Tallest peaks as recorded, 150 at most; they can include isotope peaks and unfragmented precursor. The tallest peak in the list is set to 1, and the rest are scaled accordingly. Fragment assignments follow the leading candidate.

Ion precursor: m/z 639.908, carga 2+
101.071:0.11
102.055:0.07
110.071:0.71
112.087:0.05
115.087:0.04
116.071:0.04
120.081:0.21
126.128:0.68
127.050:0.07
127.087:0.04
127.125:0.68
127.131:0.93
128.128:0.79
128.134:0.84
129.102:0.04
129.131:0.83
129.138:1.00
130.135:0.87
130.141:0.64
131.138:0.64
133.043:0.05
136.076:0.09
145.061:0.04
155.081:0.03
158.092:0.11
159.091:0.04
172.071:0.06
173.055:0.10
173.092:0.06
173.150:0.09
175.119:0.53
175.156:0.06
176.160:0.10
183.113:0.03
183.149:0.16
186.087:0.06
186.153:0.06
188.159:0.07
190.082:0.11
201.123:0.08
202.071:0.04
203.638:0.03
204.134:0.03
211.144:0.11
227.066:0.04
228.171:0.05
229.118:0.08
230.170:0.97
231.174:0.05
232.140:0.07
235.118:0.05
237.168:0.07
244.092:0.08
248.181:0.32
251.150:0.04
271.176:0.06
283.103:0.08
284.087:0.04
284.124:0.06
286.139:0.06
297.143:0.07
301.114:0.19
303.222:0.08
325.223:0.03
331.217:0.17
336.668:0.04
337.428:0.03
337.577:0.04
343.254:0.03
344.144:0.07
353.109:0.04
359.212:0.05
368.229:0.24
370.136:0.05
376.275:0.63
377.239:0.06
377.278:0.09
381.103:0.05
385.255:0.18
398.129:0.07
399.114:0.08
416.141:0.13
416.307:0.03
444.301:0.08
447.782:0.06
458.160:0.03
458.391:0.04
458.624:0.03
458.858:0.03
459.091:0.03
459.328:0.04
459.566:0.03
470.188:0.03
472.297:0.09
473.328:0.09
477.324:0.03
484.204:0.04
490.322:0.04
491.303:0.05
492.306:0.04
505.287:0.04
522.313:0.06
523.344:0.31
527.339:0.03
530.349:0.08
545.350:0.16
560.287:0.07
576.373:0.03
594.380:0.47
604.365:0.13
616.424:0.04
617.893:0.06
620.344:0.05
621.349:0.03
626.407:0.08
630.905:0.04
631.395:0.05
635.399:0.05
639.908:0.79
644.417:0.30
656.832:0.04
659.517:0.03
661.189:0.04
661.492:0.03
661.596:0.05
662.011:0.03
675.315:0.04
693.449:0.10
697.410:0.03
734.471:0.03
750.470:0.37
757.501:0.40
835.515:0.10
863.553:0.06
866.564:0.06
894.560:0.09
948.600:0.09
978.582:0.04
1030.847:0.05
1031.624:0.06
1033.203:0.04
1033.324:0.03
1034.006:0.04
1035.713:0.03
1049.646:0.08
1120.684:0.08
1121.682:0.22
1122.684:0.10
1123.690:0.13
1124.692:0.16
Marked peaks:
  110.07 imm H
  112.09 imm R-NH3
  126.13 reporter
  127.13 reporter
  127.13 reporter
  128.13 reporter
  128.13 reporter
  129.13 reporter
  129.14 reporter
  130.14 reporter
  130.14 reporter
  131.14 reporter
  158.09 y1-NH3
  175.12 y1
  230.17 intact tag
  231.17 intact tag isotope
  271.18 y2-NH3
  303.22 a1
  331.22 b1
  368.23 y3-NH3
  385.26 y3
  416.31 a2
  444.30 b2
  447.78 b6²⁺
  505.29 y4-NH3
  522.31 y4
  527.34 b3-H2O
  545.35 b3
  616.42 a4
  626.41 b4-H2O
  630.91 precursor-H2O²⁺
  631.40 precursor-NH3²⁺
  635.40 y5
  639.91 precursor²⁺
  644.42 b4
  734.47 y6
  757.50 b5
  835.52 y7
  866.56 a6
  894.56 b6
  948.60 y8
Candidate sequences: {"[TMT6plex]-TLTVLHPLR": "99%"}
PTMs: a TMT 6/10/11-plex tag on the N-terminus | Chemical formula: C56[13C]4H104N15[15N]O14 | Monoisotopic mass: 1277.8022 Da | Explained intensity: 61% | From protein: Protein YIPF5 (Yipf5, Q9EQQ2) | Protein positions: 107-115 | Species: Mus musculus | Observed mass: 1277.801 Da | Residues whose order the peaks leave open: P7-L8

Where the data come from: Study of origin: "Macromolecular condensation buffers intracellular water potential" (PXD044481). The sample was sourced from Mus musculus. The sample: material: primary lung fibroblasts; tmt channels: control, hypoosmotic, hyperosmotic, low temperature, high temperature (duplicates) mixed in one run. Protein cleavage by trypsin. Instrument: Q Exactive, HCD.